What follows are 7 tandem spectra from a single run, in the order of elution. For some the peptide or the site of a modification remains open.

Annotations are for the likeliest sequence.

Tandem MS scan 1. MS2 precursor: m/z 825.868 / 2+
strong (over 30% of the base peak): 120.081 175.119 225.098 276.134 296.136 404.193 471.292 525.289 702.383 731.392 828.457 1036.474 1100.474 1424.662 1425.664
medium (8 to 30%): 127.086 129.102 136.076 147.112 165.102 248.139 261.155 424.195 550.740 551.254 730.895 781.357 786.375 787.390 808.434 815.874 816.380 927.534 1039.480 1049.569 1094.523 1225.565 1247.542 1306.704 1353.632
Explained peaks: y1+ +K (147.112); y10+ (1100.474); y10++ (550.740); y11+ +F (1247.542); b2+ +FQ (276.134); b3+ +Q (404.193); y1-H2O+ (129.102); y10-CH4SO+ (1036.474); a2+ (248.139); imm(F) (120.081); imm(Y) (136.076)
First choice: FQQFPGM(diox)YPTM(ox)AGK
Probability correct: 0.30
Also possible: FQQFP(ox)GM(diox)YPTMAGK (confidence 0.10)

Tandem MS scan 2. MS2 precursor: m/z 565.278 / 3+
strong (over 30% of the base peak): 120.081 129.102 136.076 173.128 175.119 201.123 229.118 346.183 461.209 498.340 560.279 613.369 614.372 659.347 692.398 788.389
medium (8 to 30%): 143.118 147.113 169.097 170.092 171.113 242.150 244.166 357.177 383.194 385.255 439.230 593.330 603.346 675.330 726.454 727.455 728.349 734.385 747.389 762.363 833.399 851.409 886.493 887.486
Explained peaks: y1+ +R (175.119); y3+ +GN (346.183); y4+ +D (461.209); y5+ +V (560.279); y6+ +V (659.347); y7+ +E (788.389); b2+ +DL (229.118); b3+ +Q (357.177); a2+ (201.123); imm(F) (120.081)
First choice: DLQFSSQVEVVDGNR via the M+1 peak
Probability correct: 0.99
Matched intensity: 40%

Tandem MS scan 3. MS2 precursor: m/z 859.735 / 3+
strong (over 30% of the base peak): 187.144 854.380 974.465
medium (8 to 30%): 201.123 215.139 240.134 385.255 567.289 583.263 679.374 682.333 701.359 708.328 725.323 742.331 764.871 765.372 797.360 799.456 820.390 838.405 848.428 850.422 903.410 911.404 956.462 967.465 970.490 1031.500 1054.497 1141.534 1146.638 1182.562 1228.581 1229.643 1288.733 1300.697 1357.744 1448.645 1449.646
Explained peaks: y4+ (583.263); y5+ +V (682.333); y6+ +D (797.360); y7+ +G (854.380); y8+ +L (967.465); y9+ +S (1054.497); y10+ +S (1141.534); b6+ (701.359); b7+ +F (848.428); y14-H2O++ (742.331); b2-NH3+ (240.134); internal SL (201.123)
First choice: (cam)-AKPAEFFLDADSSSSLGDVNYMR
Probability correct: 0.35

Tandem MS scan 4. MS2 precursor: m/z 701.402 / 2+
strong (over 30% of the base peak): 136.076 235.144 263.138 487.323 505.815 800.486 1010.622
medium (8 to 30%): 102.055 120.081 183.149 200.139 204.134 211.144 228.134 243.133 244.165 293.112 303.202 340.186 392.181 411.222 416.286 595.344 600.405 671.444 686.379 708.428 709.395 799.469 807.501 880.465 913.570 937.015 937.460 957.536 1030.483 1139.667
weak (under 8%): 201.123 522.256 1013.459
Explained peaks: none
First choice: no confident match

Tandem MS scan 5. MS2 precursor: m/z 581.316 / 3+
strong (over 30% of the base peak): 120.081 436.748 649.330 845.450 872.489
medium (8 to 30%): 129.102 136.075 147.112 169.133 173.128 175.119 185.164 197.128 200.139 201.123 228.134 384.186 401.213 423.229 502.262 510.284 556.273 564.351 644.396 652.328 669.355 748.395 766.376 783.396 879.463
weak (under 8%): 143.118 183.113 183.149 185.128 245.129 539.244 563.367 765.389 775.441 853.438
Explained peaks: y1+ +R (175.119); y3+ +PE (401.213); y4+ +T (502.262); y5+ +F (649.330); y6+ +V (748.395); y7+ +P (845.450); y7++ (423.229); b5+ (556.273); b6+ +L (669.355); b7+ +N (783.396); y3-NH3+ (384.186); b5-NH3+ (539.244); b6-NH3+ (652.328); b7-H2O+ (765.389); b7-NH3+ (766.376); b8-NH3+ (879.463); internal PV-CO (169.133); internal AL (185.128); internal PV (197.128); internal LN-CO (200.139); internal LN (228.134); imm(F) (120.081)
First choice: QEALNLNLPVFTPER via the M+1 peak
Probability correct: 0.99
Matched intensity: 69%

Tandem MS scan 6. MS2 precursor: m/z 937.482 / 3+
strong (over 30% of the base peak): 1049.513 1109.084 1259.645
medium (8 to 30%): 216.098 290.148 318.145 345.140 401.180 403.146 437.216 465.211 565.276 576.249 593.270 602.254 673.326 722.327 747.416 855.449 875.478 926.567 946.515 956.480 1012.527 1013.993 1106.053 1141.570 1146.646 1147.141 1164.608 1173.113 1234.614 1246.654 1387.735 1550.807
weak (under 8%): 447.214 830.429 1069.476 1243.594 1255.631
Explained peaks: y6+ (722.327); y12+ (1387.735); y16++ (946.515); y19++ +PDL (1109.084); y20++ +Q (1173.113); y21++ +F (1246.654); b3+ +GPY (318.145); b4+ +F (465.211); b5+ +Q (593.270); b11+ (1259.645); b13+ +YK (1550.807); y20-NH3++ (1164.608); b5-NH3+ (576.249); a3+ (290.148); a4+ (437.216); a5+ (565.276)
First choice: GPYFQPDLVELYKPDVLITSETER via the M+1 peak
Probability correct: 0.90
Matched intensity: 50%

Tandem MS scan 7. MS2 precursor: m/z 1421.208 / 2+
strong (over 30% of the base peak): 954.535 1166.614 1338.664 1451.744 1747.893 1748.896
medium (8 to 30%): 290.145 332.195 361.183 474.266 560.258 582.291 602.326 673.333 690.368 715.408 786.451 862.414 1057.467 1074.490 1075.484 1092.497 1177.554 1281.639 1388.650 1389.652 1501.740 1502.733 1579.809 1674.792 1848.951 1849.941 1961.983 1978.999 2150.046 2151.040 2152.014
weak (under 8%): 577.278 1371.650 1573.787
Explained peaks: y2+ +DR (290.145); y3+ +A (361.183); y4+ +L (474.266); y5+ +Q (602.326); y6+ +L (715.408); y7+ +A (786.451); y9+ +PA (954.535); y11+ +PD (1166.614); y12+ +D (1281.639); y13+ +G (1338.664); y14+ +L (1451.744); y15+ +Q (1579.809); y17+ +PA (1747.893); y18+ +T (1848.951); y21+ +GDE (2150.046); b3+ +FAL (332.195); b5+ +MN (577.278); b6+ +L (690.368); b8+ +GD (862.414); b10+ +ET (1092.497); b13+ +PAQ (1388.650); b14+ +L (1501.740); b5-NH3+ (560.258); b6-NH3+ (673.333); b10-H2O+ (1074.490); b10-NH3+ (1075.484); internal PAQLGD (582.291); b13+ 13C (1389.652); b14+ 13C (1502.733); y17+ 13C (1748.896); y18+ 13C (1849.941); y21+ 13C (2151.040)
First choice: FALMNLGDETPAQLGDPDPAALQLADR via the M+2 peak
Probability correct: 0.99
Matched intensity: 92%

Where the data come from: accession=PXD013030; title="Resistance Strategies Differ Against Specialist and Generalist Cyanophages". Sample details: organism: Synechococcus; treatment: uninfected. Enzymatic digestion was performed using trypsin. MS/MS on Q Exactive, fragmentation by HCD.